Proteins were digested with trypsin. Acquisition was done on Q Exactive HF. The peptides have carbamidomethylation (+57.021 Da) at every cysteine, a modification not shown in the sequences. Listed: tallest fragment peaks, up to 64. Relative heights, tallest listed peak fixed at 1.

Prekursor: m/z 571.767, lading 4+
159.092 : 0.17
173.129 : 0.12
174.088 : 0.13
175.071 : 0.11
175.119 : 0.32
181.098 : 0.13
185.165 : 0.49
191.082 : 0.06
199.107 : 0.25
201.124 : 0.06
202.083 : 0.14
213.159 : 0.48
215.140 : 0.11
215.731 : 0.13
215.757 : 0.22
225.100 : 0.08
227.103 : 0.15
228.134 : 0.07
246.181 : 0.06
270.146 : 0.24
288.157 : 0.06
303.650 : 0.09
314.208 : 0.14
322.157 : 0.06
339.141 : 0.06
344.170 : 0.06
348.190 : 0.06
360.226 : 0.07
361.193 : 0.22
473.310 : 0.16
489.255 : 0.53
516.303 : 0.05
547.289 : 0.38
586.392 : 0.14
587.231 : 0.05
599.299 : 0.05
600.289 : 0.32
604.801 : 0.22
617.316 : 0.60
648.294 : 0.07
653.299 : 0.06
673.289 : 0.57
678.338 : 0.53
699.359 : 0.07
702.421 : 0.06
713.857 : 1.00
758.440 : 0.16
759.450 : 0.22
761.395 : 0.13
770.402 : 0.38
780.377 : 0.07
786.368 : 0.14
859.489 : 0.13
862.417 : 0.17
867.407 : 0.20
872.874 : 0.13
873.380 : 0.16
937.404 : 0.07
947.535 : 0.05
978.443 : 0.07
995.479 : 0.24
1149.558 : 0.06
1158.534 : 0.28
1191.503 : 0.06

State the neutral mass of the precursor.
2283.039 Da. Working: subtract the proton mass 1.00728 from the m/z, then multiply by 4.

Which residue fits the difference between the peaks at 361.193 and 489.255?
That is a gap of 128.062, so it matches glutamine (Q) (residue mass 128.059).

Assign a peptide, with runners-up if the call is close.
VLTPEGGDGYHYQSYQQWR [confident]

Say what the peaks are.
175.12,y1
361.19,y2
489.26,y3
617.32,y4
780.38,y5
867.41,y6
995.48,y7
1158.53,y8
648.29,y9++
872.87,y14++
937.40,y15++
213.16,b2
314.21,b3
344.17,y2-NH3
600.29,y4-NH3
978.44,y7-NH3
185.17,a2
159.09,W immonium
873.38,y14++ M+1
Probable second peptide in the scan: NSLSHNLSTGDLLNVK (3+, m/z 571.30): b2 202.08, y2 246.18, y3 360.23, y4 473.31, y5 586.39, b6 653.30, y7 758.44, y8 859.49